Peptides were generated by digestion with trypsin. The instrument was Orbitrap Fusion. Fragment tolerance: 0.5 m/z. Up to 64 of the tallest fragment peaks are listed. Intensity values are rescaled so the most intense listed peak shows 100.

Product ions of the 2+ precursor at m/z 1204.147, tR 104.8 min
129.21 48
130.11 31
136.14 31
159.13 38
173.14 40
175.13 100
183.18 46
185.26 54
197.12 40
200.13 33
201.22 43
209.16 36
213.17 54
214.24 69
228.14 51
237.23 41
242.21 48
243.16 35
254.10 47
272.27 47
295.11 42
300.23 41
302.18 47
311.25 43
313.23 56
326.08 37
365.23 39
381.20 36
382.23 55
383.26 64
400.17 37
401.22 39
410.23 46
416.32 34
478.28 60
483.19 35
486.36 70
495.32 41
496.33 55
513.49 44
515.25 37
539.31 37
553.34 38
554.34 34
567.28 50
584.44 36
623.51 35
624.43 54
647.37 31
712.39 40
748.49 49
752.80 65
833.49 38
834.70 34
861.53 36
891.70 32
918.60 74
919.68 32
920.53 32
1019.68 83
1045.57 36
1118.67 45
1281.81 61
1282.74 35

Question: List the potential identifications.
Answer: QLASLAGVVSAEYVTGPYDVVLR 99%

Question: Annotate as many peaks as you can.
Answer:
175.13	y1
486.36	y4
861.53	y7
918.60	y8
1019.68	y9
1118.67	y10
1281.81	y11
242.21	b2
313.23	b3
400.17	b4
513.49	b5
584.44	b6
382.23	b4-H2O
383.26	b4-NH3
495.32	b5-H2O
496.33	b5-NH3
624.43	b7-NH3
214.24	a2
136.14	imm(Y)
919.68	y8 isotope
1282.74	y11 isotope